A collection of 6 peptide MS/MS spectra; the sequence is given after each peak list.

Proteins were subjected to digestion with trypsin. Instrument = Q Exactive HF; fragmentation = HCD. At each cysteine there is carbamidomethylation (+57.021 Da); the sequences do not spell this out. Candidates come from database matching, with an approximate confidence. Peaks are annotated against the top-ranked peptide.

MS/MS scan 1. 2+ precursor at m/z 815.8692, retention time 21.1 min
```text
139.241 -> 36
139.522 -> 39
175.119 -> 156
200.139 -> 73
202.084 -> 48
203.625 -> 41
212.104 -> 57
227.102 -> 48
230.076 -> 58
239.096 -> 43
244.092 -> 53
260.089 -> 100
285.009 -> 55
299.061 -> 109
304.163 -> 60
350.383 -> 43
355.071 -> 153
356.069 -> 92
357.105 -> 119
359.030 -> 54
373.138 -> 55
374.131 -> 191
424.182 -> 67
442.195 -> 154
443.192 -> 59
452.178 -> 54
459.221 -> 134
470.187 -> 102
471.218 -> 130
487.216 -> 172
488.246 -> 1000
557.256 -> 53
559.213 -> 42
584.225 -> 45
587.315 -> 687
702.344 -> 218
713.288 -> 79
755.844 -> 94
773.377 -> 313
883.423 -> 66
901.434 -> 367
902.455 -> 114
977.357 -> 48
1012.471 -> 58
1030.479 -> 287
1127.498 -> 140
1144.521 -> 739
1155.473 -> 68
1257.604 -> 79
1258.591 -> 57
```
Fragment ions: 175.119 [y1]; 304.163 [y2]; 488.246 [y4]; 587.315 [y5]; 702.344 [y6]; 773.377 [y7]; 901.434 [y8]; 1030.479 [y9]; 1144.521 [y10]; 1257.604 [y11]; 260.089 [b3]; 374.131 [b4]; 487.216 [b5]; 471.218 [y4-NH3]; 883.423 [y8-H2O]; 1012.471 [y9-H2O]; 1127.498 [y10-NH3]; 357.105 [b4-NH3]; 470.187 [b5-NH3]; 584.225 [b6-NH3]; 459.221 [a5]; 202.084 [int. DN-CO]; 230.076 [int. DN]; 244.092 [int. NE]; 443.192 [int. NEQA]
Candidate: SGDNINEQADVPSER
Estimated probability: 99%
PTMs: none
Intensity explained: 76%
Cleavages seen: 11 of 14

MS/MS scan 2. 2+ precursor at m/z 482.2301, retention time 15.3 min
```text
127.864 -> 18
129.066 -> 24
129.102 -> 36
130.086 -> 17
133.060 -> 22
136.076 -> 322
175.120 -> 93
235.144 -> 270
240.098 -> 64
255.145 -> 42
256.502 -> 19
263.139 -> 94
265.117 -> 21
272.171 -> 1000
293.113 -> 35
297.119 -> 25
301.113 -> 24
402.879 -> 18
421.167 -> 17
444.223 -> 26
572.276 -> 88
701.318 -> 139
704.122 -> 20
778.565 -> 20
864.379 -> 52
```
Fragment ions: 175.120 [y1]; 272.171 [y2]; 444.223 [y4]; 572.276 [y5]; 701.318 [y6]; 864.379 [y7]; 263.139 [b2]; 255.145 [y2-NH3]; 235.144 [a2]; 265.117 [int. YE-CO]; 293.113 [int. YE]; 301.113 [int. QGD]; 136.076 [imm Y]
Candidate: VYEQGDPR
Estimated probability: 99%
PTMs: none
Intensity explained: 88%
Cleavages seen: 6 of 7

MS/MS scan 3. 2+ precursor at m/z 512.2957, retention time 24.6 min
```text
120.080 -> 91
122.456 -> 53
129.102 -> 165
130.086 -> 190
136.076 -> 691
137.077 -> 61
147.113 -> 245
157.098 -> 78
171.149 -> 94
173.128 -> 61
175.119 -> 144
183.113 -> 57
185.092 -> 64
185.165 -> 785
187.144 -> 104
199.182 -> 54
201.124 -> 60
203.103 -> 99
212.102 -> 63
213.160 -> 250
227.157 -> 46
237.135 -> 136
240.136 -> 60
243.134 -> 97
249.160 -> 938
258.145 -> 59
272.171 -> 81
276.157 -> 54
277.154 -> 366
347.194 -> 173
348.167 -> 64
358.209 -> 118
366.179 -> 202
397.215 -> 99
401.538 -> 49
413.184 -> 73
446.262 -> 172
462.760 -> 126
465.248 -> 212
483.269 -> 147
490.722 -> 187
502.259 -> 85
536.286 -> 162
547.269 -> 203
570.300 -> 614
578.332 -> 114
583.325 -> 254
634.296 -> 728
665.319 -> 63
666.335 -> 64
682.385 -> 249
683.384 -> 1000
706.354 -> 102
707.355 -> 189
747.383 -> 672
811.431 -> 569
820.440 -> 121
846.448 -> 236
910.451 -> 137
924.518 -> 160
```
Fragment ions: 147.113 [y1]; 276.157 [y2]; 347.194 [y3]; 446.262 [y4]; 583.325 [y5]; 682.385 [y6]; 811.431 [y7]; 924.518 [y8]; 462.760 [y8²⁺]; 213.160 [b2]; 578.332 [b5]; 129.102 [y1-H2O]; 130.086 [y1-NH3]; 258.145 [y2-H2O]; 397.215 [y7-H2O²⁺]; 185.165 [a2]; 348.167 [int. EVH-H2O]; 366.179 [int. EVH]; 465.248 [int. EVHV]
Candidate: VLEVHVAEK
Estimated probability: 99%
PTMs: none
Intensity explained: 33%
Cleavages seen: 8 of 8

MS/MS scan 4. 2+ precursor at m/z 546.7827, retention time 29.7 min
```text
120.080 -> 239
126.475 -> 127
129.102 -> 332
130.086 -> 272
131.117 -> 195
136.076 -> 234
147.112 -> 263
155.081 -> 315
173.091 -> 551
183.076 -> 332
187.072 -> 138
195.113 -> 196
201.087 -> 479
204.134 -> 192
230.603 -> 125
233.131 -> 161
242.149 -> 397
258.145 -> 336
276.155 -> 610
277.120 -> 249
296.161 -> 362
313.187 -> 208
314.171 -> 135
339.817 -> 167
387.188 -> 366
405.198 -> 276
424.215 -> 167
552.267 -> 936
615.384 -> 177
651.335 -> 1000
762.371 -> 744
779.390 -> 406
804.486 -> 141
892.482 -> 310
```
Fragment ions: 147.112 [y1]; 276.155 [y2]; 405.198 [y3]; 552.267 [y4]; 651.335 [y5]; 779.390 [y6]; 892.482 [y7]; 201.087 [b2]; 314.171 [b3]; 129.102 [y1-H2O]; 130.086 [y1-NH3]; 258.145 [y2-H2O]; 387.188 [y3-H2O]; 762.371 [y6-NH3]; 183.076 [b2-H2O]; 296.161 [b3-H2O]; 424.215 [b4-H2O]; 173.091 [a2]; 242.149 [int. LQ]; 277.120 [int. FE]; 313.187 [int. ALQ]; 120.080 [imm F]
Candidate: EALQVFEEK
Estimated probability: 99%
PTMs: none
Intensity explained: 81%
Cleavages seen: 7 of 8

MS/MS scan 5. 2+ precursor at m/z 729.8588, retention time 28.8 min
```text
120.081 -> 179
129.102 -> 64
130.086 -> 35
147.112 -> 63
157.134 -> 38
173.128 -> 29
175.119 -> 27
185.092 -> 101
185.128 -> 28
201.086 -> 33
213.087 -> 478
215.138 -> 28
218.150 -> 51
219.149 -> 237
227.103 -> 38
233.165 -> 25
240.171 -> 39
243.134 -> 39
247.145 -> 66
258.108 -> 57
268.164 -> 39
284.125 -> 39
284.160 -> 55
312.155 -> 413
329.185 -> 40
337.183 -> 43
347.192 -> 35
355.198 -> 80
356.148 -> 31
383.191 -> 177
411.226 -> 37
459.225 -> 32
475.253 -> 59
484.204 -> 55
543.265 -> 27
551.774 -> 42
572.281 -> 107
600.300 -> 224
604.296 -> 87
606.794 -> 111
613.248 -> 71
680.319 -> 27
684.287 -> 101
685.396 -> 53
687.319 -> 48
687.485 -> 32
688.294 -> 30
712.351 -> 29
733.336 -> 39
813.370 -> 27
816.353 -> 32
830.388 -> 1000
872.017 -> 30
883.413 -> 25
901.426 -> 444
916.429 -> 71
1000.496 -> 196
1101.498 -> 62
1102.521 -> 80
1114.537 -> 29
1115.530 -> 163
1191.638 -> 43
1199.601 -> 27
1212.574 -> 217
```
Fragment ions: 147.112 [y1]; 218.150 [y2]; 347.192 [y3]; 475.253 [y4]; 604.296 [y5]; 733.336 [y6]; 830.388 [y7]; 901.426 [y8]; 1000.496 [y9]; 1115.530 [y10]; 1212.574 [y11]; 606.794 [y11²⁺]; 680.319 [y12²⁺]; 247.145 [b2]; 459.225 [b4]; 129.102 [y1-H2O]; 130.086 [y1-NH3]; 329.185 [y3-H2O]; 813.370 [y7-NH3]; 883.413 [y8-H2O]; 219.149 [a2]; 185.092 [int. PD-CO]; 201.086 [int. EA]; 213.087 [int. PD]; 227.103 [int. PE]; 258.108 [int. EQ]; 268.164 [int. VAP]; 312.155 [int. PDV]; 356.148 [int. PEE]; 383.191 [int. PDVA]; 484.204 [int. PEEQ]; 613.248 [int. PEEQE]; 684.287 [int. PEEQEA]; 120.081 [imm F]
Candidate: VFPDVAPEEQEAK
Estimated probability: 99%
PTMs: none
Intensity explained: 76%
Cleavages seen: 12 of 12

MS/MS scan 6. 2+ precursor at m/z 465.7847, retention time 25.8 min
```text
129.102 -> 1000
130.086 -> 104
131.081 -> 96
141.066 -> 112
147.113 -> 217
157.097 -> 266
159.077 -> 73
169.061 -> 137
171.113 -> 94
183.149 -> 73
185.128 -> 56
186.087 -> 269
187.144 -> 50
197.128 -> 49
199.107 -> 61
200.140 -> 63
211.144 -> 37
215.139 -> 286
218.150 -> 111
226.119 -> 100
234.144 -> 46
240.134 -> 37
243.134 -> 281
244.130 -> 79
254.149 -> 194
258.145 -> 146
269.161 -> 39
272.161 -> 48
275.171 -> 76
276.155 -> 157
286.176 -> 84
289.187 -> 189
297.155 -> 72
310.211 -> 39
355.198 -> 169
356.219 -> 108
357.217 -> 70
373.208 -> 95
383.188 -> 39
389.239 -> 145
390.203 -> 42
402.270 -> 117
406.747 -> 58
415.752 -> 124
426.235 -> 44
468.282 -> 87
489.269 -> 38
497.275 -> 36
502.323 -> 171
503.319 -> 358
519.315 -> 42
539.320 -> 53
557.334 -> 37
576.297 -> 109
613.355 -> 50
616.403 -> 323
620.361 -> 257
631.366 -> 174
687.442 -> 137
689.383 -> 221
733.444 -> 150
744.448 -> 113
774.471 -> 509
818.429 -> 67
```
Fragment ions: 147.113 [y1]; 218.150 [y2]; 289.187 [y3]; 402.270 [y4]; 503.319 [y5]; 616.403 [y6]; 687.442 [y7]; 774.471 [y8]; 157.097 [b2]; 244.130 [b3]; 130.086 [y1-NH3]; 200.140 [y2-H2O]; 272.161 [y3-NH3]; 226.119 [b3-H2O]; 297.155 [b4-H2O]; 129.102 [a2]; 131.081 [int. SA-CO]; 141.066 [int. SA-H2O]; 159.077 [int. SA]; 185.128 [int. AI]; 187.144 [int. IT-CO]; 197.128 [int. IT-H2O]; 215.139 [int. IT]; 240.134 [int. VSA-H2O]; 258.145 [int. VSA]; 286.176 [int. AIT]; 373.208 [int. SAIT]
Candidate: GVSAITIAAK
Estimated probability: 99%
PTMs: none
Intensity explained: 55%
Cleavages seen: 8 of 9